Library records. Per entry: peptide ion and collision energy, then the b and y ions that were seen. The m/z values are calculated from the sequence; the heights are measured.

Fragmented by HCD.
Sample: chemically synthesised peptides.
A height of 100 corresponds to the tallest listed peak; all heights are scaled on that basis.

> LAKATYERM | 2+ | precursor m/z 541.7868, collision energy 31
150.058 ... 2 <y(1)>
185.128 ... 11 <b(2)>
306.159 ... 6 <y(2)>
313.223 ... 6 <b(3)>
384.261 ... 21 <b(4)>
435.202 ... 4 <y(3)>
449.726 ... 100 <y(7)++>
467.261 ... 3 <b(8)++>
485.245 ... 39 <y(8)++>
485.308 ... 3 <b(5)>
598.265 ... 15 <y(4)>
699.313 ... 56 <y(5)>
770.350 ... 98 <y(6)>
898.445 ... 26 <y(7)>
969.482 ... 7 <y(8)>

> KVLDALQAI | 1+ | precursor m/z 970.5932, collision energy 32
132.102 ... 4 <y(1)>
228.171 ... 8 <b(2)>
331.198 ... 12 <y(3)>
341.255 ... 27 <b(3)>
444.282 ... 3 <y(4)>
456.282 ... 63 <b(4)>
527.319 ... 67 <b(5)>
640.403 ... 100 <b(6)>
743.430 ... 4 <y(7)>
768.461 ... 74 <b(7)>
839.499 ... 66 <b(8)>

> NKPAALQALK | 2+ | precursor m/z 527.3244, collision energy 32
147.113 ... 3 <y(1)>
243.145 ... 10 <b(2)>
260.197 ... 1 <y(2)>
331.234 ... 2 <y(3)>
406.255 ... 12 <y(8)++>
459.293 ... 4 <y(4)>
470.303 ... 4 <y(9)++>
482.272 ... 1 <b(5)>
572.377 ... 3 <y(5)>
643.414 ... 5 <y(6)>
714.451 ... 6 <y(7)>
811.504 ... 100 <y(8)>

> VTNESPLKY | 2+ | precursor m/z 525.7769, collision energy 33
182.081 ... 51 <y(1)>
201.123 ... 43 <b(2)>
310.176 ... 62 <y(2)>
315.166 ... 5 <b(3)>
423.260 ... 7 <y(3)>
425.719 ... 6 <y(7)++>
444.209 ... 3 <b(4)>
476.243 ... 3 <y(8)++>
520.313 ... 69 <y(4)>
531.241 ... 5 <b(5)>
607.345 ... 43 <y(5)>
628.294 ... 5 <b(6)>
736.388 ... 21 <y(6)>
741.378 ... 4 <b(7)>
850.430 ... 100 <y(7)>
951.478 ... 75 <y(8)>

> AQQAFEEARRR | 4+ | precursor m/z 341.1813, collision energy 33
175.119 ... 100 <y(1)>
186.791 ... 10 <y(4)+++>
200.103 ... 31 <b(2)>
229.805 ... 4 <y(5)+++>
244.164 ... 3 <y(3)++>
279.683 ... 35 <y(4)++>
321.842 ... 13 <y(7)+++>
328.162 ... 11 <b(3)>
331.220 ... 3 <y(2)>
344.204 ... 36 <y(5)++>
345.521 ... 5 <y(8)+++>
388.207 ... 6 <y(9)+++>
399.199 ... 6 <b(4)>
408.725 ... 75 <y(6)++>
482.260 ... 71 <y(7)++>
517.778 ... 35 <y(8)++>

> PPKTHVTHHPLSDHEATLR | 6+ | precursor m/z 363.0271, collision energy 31
175.119 ... 100 <y(1)>
195.113 ... 4 <b(2)>
281.161 ... 6 <b(5)++>
288.203 ... 81 <y(2)>
300.168 ... 2 <b(8)+++>
323.208 ... 4 <b(3)>
330.695 ... 4 <b(6)++>
345.854 ... 4 <b(9)+++>
363.698 ... 40 <y(6)++>
380.200 ... 2 <y(10)+++>
389.251 ... 19 <y(3)>
421.212 ... 4 <y(7)++>
449.748 ... 19 <b(8)++>
460.288 ... 40 <y(4)>
464.728 ... 13 <y(8)++>
483.253 ... 19 <b(13)+++>
518.278 ... 21 <b(9)++>
521.270 ... 6 <y(9)++>
528.939 ... 6 <b(14)+++>
561.314 ... 6 <b(5)>
589.330 ... 38 <y(5)>
629.315 ... 2 <b(17)+++>
660.383 ... 4 <b(6)>
666.862 ... 4 <b(12)++>
724.376 ... 21 <b(13)++>
726.389 ... 6 <y(6)>
761.430 ... 4 <b(7)>
898.489 ... 9 <b(8)>
928.448 ... 2 <y(8)>
1035.548 ... 2 <b(9)>

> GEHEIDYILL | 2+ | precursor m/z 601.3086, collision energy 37
132.102 ... 21 <y(1)>
187.071 ... 1 <b(2)>
245.186 ... 39 <y(2)>
324.130 ... 31 <b(3)>
422.677 ... 2 <b(7)++>
453.173 ... 57 <b(4)>
566.257 ... 29 <b(5)>
681.284 ... 77 <b(6)>
844.347 ... 100 <b(7)>
957.431 ... 22 <b(8)>

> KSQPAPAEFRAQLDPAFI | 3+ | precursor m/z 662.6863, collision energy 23
132.102 ... 11 <y(1)>
279.170 ... 23 <y(2)>
447.260 ... 5 <y(4)>
656.344 ... 1 <b(12)++>
712.886 ... 4 <b(13)++>
770.399 ... 32 <b(14)++>
818.926 ... 2 <b(15)++>
854.444 ... 100 <b(16)++>
927.979 ... 28 <b(17)++>
929.478 ... 2 <y(17)++>

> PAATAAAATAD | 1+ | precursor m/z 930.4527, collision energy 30
169.097 ... 21 <b(2)>
240.134 ... 74 <b(3)>
341.182 ... 58 <b(4)>
412.219 ... 61 <b(5)>
483.256 ... 94 <b(6)>
554.293 ... 100 <b(7)>
625.330 ... 51 <b(8)>
726.378 ... 18 <b(9)>

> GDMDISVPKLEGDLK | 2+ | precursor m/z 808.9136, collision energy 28
147.113 ... 9 <y(1)>
173.056 ... 2 <b(2)>
260.197 ... 29 <y(2)>
304.096 ... 5 <b(3)>
419.123 ... 35 <b(4)>
432.245 ... 8 <y(4)>
450.263 ... 3 <y(8)++>
532.207 ... 12 <b(5)>
543.314 ... 5 <y(10)++>
561.288 ... 5 <y(5)>
599.856 ... 12 <y(11)++>
619.239 ... 9 <b(6)>
657.369 ... 8 <y(12)++>
674.372 ... 6 <y(6)>
718.308 ... 6 <b(7)>
722.889 ... 17 <y(13)++>
780.403 ... 3 <y(14)++>
802.467 ... 3 <y(7)>
899.520 ... 100 <y(8)>
998.588 ... 15 <y(9)>
1056.539 ... 2 <b(10)>
1085.620 ... 52 <y(10)>
1185.582 ... 5 <b(11)>
1198.704 ... 6 <y(11)>
1313.731 ... 5 <y(12)>
1357.630 ... 14 <b(13)>
1470.714 ... 2 <b(14)>

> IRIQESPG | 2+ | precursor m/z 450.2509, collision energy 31
173.092 ... 100 <y(2)>
260.124 ... 5 <y(3)>
270.192 ... 7 <b(2)>
320.692 ... 1 <b(5)++>
383.277 ... 3 <b(3)>
511.335 ... 11 <b(4)>
640.378 ... 32 <b(5)>
727.410 ... 50 <b(6)>